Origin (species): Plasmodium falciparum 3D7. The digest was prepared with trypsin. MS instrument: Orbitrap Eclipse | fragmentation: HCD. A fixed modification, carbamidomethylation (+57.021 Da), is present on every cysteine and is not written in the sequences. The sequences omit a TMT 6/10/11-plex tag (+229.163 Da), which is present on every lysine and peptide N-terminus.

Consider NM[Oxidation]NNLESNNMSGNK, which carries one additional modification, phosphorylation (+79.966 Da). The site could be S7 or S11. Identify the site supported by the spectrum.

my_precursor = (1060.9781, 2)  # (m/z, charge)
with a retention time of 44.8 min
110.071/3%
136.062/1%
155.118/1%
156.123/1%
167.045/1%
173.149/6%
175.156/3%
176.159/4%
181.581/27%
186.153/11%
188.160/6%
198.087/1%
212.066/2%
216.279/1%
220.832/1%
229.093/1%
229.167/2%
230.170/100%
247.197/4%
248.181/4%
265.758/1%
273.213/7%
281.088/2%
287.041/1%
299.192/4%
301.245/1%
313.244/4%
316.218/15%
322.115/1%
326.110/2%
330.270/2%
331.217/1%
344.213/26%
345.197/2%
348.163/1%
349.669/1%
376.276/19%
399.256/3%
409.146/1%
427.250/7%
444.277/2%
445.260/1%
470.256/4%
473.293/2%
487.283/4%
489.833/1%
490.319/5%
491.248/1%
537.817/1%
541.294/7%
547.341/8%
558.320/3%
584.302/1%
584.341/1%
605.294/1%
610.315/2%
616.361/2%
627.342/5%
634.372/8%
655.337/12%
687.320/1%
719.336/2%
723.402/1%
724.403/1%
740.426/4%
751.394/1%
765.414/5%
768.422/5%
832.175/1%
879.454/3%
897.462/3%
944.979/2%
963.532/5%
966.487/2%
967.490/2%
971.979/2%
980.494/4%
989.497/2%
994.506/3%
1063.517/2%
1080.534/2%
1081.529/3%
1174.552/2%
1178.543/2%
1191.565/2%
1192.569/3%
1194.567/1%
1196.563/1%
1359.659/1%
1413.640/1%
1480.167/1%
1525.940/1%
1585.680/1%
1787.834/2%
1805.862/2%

Take y4 at 634.372, y5 at 765.414 and y6 at 879.454: this evidence fits S7 and not S11. The modification lies on S7, hence NM[Oxidation]NNLES[Phospho]NNMSGNK.

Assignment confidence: almost certain, 99%
Fragment ions: 230.170 intact tag; 316.218 a1; 344.213 b1; 376.276 y1; 427.250 b2-CH4SO; 473.293 y2-NH3; 490.319 y2; 491.248 b2; 541.294 b3-CH4SO; 547.341 y3; 605.294 b3; 616.361 y4-H2O; 634.372 y4; 655.337 b4-CH4SO; 719.336 b4; 765.414 y5; 768.422 b5-CH4SO; 879.454 y6; 897.462 b6-CH4SO; 1191.565 y9-H3PO4; 1192.569 y9-H3PO4+i